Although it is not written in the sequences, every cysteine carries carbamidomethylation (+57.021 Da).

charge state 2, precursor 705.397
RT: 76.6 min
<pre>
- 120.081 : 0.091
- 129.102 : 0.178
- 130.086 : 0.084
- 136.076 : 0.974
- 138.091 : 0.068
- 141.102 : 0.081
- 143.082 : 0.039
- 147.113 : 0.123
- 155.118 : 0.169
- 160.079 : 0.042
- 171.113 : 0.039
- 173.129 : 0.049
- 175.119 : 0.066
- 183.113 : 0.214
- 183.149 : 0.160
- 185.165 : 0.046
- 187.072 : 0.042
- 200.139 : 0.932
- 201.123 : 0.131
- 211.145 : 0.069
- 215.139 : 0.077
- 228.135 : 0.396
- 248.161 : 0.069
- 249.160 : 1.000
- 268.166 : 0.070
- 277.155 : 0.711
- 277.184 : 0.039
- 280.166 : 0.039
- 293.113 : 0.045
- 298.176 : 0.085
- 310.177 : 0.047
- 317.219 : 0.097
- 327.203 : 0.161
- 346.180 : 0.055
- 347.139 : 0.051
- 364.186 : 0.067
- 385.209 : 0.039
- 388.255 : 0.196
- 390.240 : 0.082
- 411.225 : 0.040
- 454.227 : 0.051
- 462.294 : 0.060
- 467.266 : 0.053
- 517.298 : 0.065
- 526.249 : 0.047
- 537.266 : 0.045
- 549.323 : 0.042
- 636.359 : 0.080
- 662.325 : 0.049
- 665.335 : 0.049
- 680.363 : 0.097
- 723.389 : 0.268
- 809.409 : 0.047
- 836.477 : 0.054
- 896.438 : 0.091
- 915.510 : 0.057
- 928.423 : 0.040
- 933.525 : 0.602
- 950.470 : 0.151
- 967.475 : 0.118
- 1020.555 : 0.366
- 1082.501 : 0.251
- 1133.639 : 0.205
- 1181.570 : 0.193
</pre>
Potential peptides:
1. IYLSPISSSTLTK, probability 99%
Mods: none
Bonds covered: 10 of 12
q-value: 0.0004
Order not fixed by the main ion series: I1-Y2, T10-L11
Marked peaks: y1-H2O = 129.102, y1-NH3 = 130.086, Y immonium = 136.076, y1 = 147.113, internal-LS-CO = 173.129, internal-LS-H2O = 183.113, internal-PI-CO = 183.149, internal-LS = 201.123, internal-PI = 211.145, internal-TL = 215.139, y2 = 248.161, a2 = 249.160, b2 = 277.155, internal-LSP-H2O = 280.166, internal-LSP = 298.176, internal-YLS = 364.186, internal-SPIS = 385.209, b3 = 390.240, y4 = 462.294, y9^2 = 467.266, y5 = 549.323, y6 = 636.359, y7 = 723.389, y8 = 836.477, y9-H2O = 915.510, y9 = 933.525, y10 = 1020.555, y11 = 1133.639

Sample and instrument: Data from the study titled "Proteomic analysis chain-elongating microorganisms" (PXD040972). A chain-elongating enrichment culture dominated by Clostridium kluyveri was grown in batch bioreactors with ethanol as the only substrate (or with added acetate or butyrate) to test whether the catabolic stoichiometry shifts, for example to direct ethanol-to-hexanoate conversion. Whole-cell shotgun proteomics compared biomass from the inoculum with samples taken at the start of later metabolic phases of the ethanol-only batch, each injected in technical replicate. The sample: organism: Clostridium kluyveri-dominated enrichment culture; material: cell pellet; medium: mineral medium. Enzymatic digestion was performed using trypsin. Acquired on Q Exactive with HCD.